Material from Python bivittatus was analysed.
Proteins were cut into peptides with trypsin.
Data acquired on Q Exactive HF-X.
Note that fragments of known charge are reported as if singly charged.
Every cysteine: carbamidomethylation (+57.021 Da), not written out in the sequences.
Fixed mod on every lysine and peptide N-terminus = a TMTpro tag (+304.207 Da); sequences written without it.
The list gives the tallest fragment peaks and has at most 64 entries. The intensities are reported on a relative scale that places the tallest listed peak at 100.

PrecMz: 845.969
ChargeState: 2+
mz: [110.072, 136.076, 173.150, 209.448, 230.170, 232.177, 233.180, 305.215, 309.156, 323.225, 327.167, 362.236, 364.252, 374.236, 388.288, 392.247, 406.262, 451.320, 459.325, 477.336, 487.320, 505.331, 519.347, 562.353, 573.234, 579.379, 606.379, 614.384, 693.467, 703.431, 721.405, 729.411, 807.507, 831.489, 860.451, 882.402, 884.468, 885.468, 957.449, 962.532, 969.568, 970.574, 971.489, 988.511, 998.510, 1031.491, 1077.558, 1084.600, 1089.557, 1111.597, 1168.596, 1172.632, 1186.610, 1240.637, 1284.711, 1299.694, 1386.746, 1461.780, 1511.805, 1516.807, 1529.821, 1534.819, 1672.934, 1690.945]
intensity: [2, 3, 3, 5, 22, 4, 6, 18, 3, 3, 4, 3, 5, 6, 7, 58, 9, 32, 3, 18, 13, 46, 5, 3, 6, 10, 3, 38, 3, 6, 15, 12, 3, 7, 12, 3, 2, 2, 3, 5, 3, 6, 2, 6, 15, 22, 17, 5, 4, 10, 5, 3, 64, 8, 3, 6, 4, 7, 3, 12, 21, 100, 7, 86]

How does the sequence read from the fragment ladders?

The neutral mass calculated from the precursor m/z 845.969 and charge 2+ is 1689.923 Da.

The y series is read from the C-terminus and starts from water plus a proton (19.018):
y1 451.320: +432.302 = K(+304.21)
y2 614.384: +163.064 = Y
y3 729.411: +115.027 = D
y4 860.451: +131.040 = M
y5 988.511: +128.060 = Q
y6 1089.557: +101.046 = T
y7 1186.610: +97.053 = P
y8 1299.694: +113.084 = L/I
Difference between MH+ and the last y ion: 391.24 = S with the terminal +304.21

Reading the b ions from the N-terminus, with a proton (1.007) as the start:
b1 392.247: +391.240 = S with the terminal +304.21
b2 505.331: +113.084 = L/I
b4 703.431: +198.100 = a gap that could be P + T
b5 831.489: +128.058 = Q
b6 962.532: +131.043 = M
b7 1077.558: +115.026 = D
Spacing between the final b ion and MH+ minus water: 595.36 = a gap that could be K(+304.21) + Y

The matched sequence, SIPTQMDYK, has a theoretical mass of 1689.926 Da. These steps cannot tell L from I.

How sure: near certain, 99%
Peak annotations: [(451.320, "y1"), (614.384, "y2"), (729.411, "y3"), (860.451, "y4"), (988.511, "y5"), (1089.557, "y6"), (1186.610, "y7"), (1299.694, "y8"), (392.247, "b1"), (505.331, "b2"), (703.431, "b4"), (831.489, "b5"), (962.532, "b6"), (1077.558, "b7"), (971.489, "y5-NH3"), (1168.596, "y7-H2O"), (487.320, "b2-H2O"), (364.252, "a1"), (477.336, "a2"), (1690.945, "parent"), (309.156, "internal-PTQ-H2O"), (327.167, "internal-PTQ"), (573.234, "internal-PTQMD"), (136.076, "immonium Y"), (305.215, "intact tag")]